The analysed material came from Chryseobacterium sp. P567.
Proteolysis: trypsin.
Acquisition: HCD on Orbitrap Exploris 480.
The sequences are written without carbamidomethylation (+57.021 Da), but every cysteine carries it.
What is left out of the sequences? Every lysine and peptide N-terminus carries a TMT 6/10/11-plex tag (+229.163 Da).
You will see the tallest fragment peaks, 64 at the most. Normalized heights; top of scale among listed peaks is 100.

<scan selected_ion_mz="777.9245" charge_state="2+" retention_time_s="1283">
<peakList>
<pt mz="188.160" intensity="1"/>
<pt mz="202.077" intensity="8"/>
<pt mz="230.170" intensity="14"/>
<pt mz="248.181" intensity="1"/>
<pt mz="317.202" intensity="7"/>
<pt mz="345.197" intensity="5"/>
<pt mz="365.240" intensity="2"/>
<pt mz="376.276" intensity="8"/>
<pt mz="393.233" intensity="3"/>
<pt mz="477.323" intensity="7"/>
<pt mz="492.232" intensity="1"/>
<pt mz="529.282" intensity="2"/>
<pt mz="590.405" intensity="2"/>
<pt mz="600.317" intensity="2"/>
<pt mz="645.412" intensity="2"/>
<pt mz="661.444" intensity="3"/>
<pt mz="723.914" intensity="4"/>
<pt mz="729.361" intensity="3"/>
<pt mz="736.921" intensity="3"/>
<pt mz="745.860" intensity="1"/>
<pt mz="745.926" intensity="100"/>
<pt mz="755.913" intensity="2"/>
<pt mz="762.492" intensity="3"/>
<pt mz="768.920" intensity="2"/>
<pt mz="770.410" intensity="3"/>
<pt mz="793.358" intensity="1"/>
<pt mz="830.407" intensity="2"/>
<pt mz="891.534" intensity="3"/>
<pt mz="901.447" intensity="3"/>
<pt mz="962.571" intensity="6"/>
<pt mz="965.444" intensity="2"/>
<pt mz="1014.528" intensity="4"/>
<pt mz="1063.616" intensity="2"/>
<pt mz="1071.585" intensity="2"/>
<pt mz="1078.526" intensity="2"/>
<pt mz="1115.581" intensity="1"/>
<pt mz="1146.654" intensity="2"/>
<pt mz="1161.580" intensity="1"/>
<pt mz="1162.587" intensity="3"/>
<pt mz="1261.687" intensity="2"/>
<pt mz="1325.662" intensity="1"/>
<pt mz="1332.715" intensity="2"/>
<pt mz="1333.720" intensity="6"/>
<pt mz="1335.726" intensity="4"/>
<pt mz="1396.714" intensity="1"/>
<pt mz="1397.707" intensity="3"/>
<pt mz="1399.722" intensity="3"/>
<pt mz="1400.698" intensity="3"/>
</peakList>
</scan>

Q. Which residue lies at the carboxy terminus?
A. Lysine (K)

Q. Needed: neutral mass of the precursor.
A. 1553.834 Da, calculated as (m/z − 1.00728) × 2.

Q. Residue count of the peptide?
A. 10 residues long.

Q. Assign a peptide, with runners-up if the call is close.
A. DM(+15.99)TAETAITK [0.99]

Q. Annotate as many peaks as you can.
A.
- 376.276: y1 +K
- 477.323: y2 +T
- 590.405: y3 +I
- 661.444: y4 +A
- 762.492: y5 +T
- 891.534: y6 +E
- 962.571: y7 +A
- 1063.616: y8 +T
- 345.197: b1 +D
- 492.232: b2 +M(+15.99)
- 793.358: b5 +TAE
- 965.444: b7 +TA
- 1078.526: b8 +I
- 1146.654: y9-64
- 529.282: b3-64
- 600.317: b4-64
- 729.361: b5-64
- 830.407: b6-64
- 901.447: b7-64
- 1014.528: b8-64
- 1115.581: b9-64
- 317.202: a1
- 745.926: prec-64^2
- 768.920: prec-18^2
- 230.170: intact tag

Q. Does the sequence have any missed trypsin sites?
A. No missed sites.

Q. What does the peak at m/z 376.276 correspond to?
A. m/z: 376.276 | Ion: y1 | Description: the last residue (K), charge 1+

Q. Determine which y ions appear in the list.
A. y1, y2, y3, y4, y5, y6, y7 and y8.

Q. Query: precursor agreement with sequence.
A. Taking 777.9261 as the calculated m/z, the error equals -2.1 ppm.